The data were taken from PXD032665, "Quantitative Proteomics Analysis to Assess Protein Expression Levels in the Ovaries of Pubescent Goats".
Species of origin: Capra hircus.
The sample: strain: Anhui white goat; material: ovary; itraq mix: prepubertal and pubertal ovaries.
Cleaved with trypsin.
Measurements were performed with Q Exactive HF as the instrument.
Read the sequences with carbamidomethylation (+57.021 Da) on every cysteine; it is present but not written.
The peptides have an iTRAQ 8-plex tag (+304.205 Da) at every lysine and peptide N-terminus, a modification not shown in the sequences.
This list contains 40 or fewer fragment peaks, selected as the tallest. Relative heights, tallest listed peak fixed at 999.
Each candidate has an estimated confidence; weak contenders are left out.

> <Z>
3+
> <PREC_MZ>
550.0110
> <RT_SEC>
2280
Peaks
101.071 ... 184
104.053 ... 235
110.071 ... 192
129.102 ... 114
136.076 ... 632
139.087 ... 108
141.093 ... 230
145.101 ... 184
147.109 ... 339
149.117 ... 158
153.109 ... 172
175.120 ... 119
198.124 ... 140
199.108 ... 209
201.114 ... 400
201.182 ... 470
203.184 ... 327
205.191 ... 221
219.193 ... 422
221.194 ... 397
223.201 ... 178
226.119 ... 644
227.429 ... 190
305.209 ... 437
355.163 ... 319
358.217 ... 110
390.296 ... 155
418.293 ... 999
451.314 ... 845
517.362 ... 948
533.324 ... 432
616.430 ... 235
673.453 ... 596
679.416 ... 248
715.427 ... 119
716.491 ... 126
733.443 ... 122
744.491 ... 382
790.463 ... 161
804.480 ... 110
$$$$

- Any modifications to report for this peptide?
  No, there is none to report.

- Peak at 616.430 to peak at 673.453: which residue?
  For a gap of 57.023, the match is glycine (G), with residue mass 57.021.

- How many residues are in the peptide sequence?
  10 residues.

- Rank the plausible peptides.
  - LVVGAPQEVK (very strong, 99%)

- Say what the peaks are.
  101.07 is imm Q, 226.12 is internal GAP, 305.21 is cleaved tag, 390.30 is a1, 418.29 is b1, 451.31 is y1, 517.36 is b2, 616.43 is b3, 673.45 is b4, 679.42 is y3, 716.49 is a5, 744.49 is b5, 790.46 is y4-NH3

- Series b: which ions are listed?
  b1, b2, b3, b4 and b5.

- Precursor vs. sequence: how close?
  The computed m/z is 550.0133; the error is therefore -4.2 ppm.

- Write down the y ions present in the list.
  y1 and y3.

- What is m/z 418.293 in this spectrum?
  That peak, m/z 418.293, is b1: the first residue (L), charge 1+.